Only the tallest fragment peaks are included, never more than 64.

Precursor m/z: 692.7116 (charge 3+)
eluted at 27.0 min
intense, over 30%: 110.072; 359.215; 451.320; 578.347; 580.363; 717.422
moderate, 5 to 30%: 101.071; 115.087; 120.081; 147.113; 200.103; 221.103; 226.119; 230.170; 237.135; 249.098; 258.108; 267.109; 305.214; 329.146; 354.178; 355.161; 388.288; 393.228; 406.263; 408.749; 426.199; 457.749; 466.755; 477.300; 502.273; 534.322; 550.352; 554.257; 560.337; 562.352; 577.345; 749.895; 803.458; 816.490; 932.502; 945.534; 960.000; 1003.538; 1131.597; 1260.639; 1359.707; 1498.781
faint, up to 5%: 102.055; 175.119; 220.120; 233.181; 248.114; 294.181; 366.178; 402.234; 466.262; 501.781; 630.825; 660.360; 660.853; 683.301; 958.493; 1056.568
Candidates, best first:
- (+304.21)-TATPQQ(+0.98)AQEVHEK(+304.21) | 99%
Modified residues: a TMTpro tag on the N-terminus, deamidation on Q6 and a TMTpro tag on K13; Theoretical neutral mass: 2075.1144 Da; Bond coverage: 11 of 12; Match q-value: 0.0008; Protein's organism: Homo sapiens; Residues the ladder does not order: P4-Q5
Peaks accounted for:
imm Q: 101.071
imm E: 102.055
imm H: 110.072
internal AQ: 200.103
internal PQ: 226.119
internal VH: 237.135
internal HE-H2O: 249.098
internal QQ(+0.98): 258.108
internal HE: 267.109
cleaved tag: 305.214
internal QQ(+0.98)A: 329.146
internal PQQ(+0.98): 355.161
y3++: 359.215
internal EVH: 366.178
b1: 406.263
y4++: 408.749
internal PQQ(+0.98)A: 426.199
y1: 451.320
b2: 477.300
a3: 550.352
internal PQQ(+0.98)AQ: 554.257
b3-H2O: 560.337
y2-H2O: 562.352
b3: 578.347
y2: 580.363
internal PQQ(+0.98)AQE: 683.301
y3: 717.422
y10++: 749.895
b5: 803.458
y4: 816.490
b6: 932.502
y5: 945.534
b7: 1003.538
y6-NH3: 1056.568
b8: 1131.597
b9: 1260.639
b10: 1359.707
y10: 1498.781

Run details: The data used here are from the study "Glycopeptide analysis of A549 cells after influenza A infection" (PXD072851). Recorded for this sample: organism: Homo sapiens; influenza A virus; strain: A549; material: cells; fraction: F14. The protease here was trypsin. Peptides were fragmented with HCD.